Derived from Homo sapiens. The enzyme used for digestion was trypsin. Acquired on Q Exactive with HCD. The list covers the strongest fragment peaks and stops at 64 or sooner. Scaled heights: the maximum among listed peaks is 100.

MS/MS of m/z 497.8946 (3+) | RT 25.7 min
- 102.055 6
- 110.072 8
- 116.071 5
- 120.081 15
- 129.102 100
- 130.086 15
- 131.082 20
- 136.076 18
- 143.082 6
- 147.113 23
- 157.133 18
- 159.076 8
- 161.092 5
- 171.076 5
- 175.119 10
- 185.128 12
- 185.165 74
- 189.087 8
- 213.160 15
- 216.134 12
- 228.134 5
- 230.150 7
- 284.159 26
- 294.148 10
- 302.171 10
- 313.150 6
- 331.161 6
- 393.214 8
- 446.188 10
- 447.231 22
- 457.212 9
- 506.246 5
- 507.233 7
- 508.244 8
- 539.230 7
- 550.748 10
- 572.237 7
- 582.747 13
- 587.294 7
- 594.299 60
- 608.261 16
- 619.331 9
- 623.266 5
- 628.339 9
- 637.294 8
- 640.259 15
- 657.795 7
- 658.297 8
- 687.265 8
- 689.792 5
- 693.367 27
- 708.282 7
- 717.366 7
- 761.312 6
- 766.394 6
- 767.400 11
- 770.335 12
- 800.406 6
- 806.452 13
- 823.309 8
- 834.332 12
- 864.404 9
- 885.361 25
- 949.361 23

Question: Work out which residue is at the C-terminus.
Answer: It is lysine (K).

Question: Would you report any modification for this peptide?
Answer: Yes. Present: deamidation on N6 and oxidation on M11.

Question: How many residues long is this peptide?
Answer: Peptide length = 12 residues.

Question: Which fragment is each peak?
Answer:
  147.113 y1 +K
  294.148 y2 +M(ox)
  457.212 y3 +Y
  572.237 y4 +D
  687.265 y5 +D
  834.332 y6 +F
  949.361 y7 +N(deam)
  539.230 y8++ +K
  582.747 y9++ +S
  640.259 y10++ +D
  689.792 y11++ +V
  213.160 b2 +LV
  129.102 y1-H2O
  130.086 y1-NH3
  230.150 y2-CH4SO
  393.214 y3-CH4SO
  508.244 y4-CH4SO
  623.266 y5-CH4SO
  770.335 y6-CH4SO
  885.361 y7-CH4SO
  507.233 y8-CH4SO++
  550.748 y9-CH4SO++
  608.261 y10-CH4SO++
  657.795 y11-CH4SO++
  185.165 a2
  313.150 int DSK-H2O
  331.161 int DSK
  446.188 int DSKN(deam)
  120.081 imm(F)
  136.076 imm(Y)
  658.297 y11-CH4SO++ 13C

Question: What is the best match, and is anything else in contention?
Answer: LVDSKN(deam)FDDYM(ox)K
Confidence: 0.99

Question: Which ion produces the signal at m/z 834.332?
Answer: Ion: y6. m/z: 834.332. Corresponds to the last 6 residues (FDDYMK), charge 1+.

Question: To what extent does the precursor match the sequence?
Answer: The calculated m/z is 497.8939, so the error is +1.4 ppm.

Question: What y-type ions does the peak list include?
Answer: y1, y2, y3, y4, y5, y6, y7, y8, y9, y10 and y11.